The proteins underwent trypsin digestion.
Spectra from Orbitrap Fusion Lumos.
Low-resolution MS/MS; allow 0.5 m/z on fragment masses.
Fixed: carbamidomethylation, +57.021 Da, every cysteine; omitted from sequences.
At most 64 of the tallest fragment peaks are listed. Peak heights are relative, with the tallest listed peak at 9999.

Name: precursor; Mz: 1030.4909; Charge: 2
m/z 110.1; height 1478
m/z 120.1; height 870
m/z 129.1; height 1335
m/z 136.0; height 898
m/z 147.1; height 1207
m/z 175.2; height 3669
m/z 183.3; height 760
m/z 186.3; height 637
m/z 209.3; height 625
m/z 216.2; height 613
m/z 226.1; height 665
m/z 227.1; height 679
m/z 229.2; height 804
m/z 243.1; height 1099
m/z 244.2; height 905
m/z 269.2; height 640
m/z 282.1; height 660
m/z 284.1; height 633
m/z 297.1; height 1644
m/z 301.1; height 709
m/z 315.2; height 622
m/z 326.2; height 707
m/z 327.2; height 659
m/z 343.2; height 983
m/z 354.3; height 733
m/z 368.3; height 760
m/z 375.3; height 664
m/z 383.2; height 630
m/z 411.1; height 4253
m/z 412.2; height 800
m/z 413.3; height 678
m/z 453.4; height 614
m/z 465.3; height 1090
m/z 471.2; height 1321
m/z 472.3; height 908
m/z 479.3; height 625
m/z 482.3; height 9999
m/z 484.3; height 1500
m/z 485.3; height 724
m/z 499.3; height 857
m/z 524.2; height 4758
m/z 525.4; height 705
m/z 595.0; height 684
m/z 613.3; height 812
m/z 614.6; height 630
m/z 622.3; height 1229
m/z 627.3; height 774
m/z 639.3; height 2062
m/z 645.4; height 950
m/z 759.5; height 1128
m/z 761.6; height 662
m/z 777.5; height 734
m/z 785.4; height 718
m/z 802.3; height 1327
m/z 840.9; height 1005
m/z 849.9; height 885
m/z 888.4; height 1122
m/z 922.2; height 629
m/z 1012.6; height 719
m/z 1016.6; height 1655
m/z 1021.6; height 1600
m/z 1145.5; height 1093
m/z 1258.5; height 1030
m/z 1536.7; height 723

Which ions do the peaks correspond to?
y1 +R	175.2
y4 +PPL	482.3
y5 +Y	645.4
y6 +N	759.5
y7 +E	888.4
y8 +Q	1016.6
y9 +E	1145.5
y10 +L	1258.5
y12 +DY	1536.7
b3 +(-17.03)-QGG	226.1
b4 +A	297.1
b5 +N	411.1
b6 +I	524.2
b7 +D	639.3
b8 +Y	802.3
y3-NH3	368.3
y4-NH3	465.3
y5-H2O	627.3
b7-NH3	622.3
b8-NH3	785.4
a4	269.2
a5	383.2
prec-H2O++	1021.6
imm. Y	136.0
b5 isotope	412.2

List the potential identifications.
(-17.03)-QGGANIDYLEQENYPPLR (prob. 0.99)

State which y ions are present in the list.
y1, y4, y5, y6, y7, y8, y9, y10 and y12.

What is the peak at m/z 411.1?
m/z 411.1 is assigned as b5, that is, the first 5 residues (QGGAN), charge 1+.

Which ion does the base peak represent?
The m/z 482.3 peak is y4, meaning the last 4 residues (PPLR), charge 1+.

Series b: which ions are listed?
b3, b4, b5, b6, b7 and b8.